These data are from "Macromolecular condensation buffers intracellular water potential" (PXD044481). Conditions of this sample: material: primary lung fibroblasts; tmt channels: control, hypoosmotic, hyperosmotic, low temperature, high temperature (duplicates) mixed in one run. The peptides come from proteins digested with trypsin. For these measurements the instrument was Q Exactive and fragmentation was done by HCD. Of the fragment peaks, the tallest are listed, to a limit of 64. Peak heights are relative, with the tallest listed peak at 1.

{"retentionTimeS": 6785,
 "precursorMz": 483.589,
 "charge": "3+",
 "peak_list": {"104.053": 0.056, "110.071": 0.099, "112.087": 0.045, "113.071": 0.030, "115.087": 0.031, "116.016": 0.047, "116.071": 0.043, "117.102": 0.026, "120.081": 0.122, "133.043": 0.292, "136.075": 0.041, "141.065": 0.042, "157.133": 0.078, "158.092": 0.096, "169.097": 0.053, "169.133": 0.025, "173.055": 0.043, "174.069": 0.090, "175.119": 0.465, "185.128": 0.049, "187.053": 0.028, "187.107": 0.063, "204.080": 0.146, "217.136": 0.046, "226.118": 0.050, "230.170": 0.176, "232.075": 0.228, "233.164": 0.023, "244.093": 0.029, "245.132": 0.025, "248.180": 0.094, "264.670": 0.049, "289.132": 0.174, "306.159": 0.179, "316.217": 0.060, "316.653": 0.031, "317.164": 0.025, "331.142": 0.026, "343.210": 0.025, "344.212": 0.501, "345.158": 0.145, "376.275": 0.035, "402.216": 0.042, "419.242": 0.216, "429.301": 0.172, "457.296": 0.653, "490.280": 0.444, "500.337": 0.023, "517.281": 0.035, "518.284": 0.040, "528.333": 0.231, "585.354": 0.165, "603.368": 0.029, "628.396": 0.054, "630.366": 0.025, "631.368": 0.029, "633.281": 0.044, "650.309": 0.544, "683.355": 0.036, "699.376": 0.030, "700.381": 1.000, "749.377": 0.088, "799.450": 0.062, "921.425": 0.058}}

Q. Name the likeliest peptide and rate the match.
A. (tmt)-NLAGDVC(cam)AIMR
Conf.: almost certain

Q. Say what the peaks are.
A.
Imm-M: 104.053
Imm-R-NH3: 112.087
Imm-C(cam): 133.043
LA-CO internal: 157.133
y(1)-NH3: 158.092
GD internal: 173.055
y(1): 175.119
LA internal: 185.128
C(cam)A-CO internal: 204.080
IM-CO internal: 217.136
cleaved tag: 230.170
C(cam)A internal: 232.075
AGD internal: 244.093
IM internal: 245.132
y(2)-NH3: 289.132
y(2): 306.159
a(1): 316.217
VC(cam)A internal: 331.142
b(1): 344.212
C(cam)AI internal: 345.158
y(3)-NH3: 402.216
y(3): 419.242
a(2): 429.301
b(2): 457.296
y(4): 490.280
a(3): 500.337
b(3): 528.333
b(4): 585.354
y(5)-NH3: 633.281
y(5): 650.309
b(5)-NH3: 683.355
b(5): 700.381
y(6): 749.377
b(6): 799.450
y(8): 921.425

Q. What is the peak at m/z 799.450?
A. mz=799.450; ion=b(6); description=the first 6 residues (NLAGDV), charge 1+

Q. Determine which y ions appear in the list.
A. y1, y2, y3, y4, y5, y6 and y8.

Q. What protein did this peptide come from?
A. SWI/SNF complex subunit SMARCC2 (Smarcc2, Q6PDG5), residues 489 to 499.

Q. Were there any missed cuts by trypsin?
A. There are none.